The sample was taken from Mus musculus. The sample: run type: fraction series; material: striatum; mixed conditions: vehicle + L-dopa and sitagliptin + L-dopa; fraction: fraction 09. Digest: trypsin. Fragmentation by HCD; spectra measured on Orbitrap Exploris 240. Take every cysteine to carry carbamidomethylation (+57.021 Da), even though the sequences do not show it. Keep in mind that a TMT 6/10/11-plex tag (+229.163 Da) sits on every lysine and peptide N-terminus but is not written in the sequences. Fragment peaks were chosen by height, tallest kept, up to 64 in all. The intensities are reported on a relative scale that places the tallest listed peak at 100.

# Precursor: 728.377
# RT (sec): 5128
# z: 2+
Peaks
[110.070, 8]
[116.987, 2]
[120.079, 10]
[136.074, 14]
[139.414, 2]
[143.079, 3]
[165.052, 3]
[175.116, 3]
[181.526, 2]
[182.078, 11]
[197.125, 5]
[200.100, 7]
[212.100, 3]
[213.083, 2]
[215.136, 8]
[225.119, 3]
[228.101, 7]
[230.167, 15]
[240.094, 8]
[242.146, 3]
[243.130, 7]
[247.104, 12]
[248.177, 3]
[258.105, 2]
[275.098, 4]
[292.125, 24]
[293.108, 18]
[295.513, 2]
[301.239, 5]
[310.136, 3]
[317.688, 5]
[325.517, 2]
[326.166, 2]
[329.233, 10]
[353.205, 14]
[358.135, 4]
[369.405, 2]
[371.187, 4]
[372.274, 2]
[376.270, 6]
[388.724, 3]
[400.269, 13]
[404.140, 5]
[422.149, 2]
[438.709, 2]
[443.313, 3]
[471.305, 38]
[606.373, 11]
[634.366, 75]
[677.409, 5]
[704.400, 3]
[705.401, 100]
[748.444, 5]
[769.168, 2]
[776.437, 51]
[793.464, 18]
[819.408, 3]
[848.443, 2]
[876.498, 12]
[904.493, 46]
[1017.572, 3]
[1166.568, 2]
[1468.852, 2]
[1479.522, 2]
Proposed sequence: VAAYAAQLEQY
Confidence: 99%
Mods: only the fixed ones; Elemental formula: C64[13C]4H103N14[15N]O20; Monoisotopic mass: 1454.7608 Da; Cleavages seen: 10 of 10; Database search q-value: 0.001; From protein: Beta-soluble NSF attachment protein (Napb, P28663); Precursor neutral mass: 1454.739 Da; Specificity: one end was not made by the enzyme
Fragment annotation: b5 at 705.401, b4 at 634.366, b6 at 776.437, b7 at 904.493, b3 at 471.305, y2-H2O at 292.125, y2-NH3 at 293.108, tag ion at 230.167, immonium Y at 136.074, b2 at 400.269, a7 at 876.498, a4 at 606.373, y1 at 182.078, b1 at 329.233, internal-EQ-H2O at 240.094, internal-LE-CO at 215.136, internal-AQ at 200.100, internal-LE at 243.130, a5 at 677.409, a6 at 748.444, a1 at 301.239, internal-QLE at 371.187, internal-LE-H2O at 225.119, internal-QL at 242.146, a3 at 443.313, internal-AA at 143.079, b8 at 1017.572, y2 at 310.136, y3-NH3 at 422.149, a2 at 372.274, internal-EQ at 258.105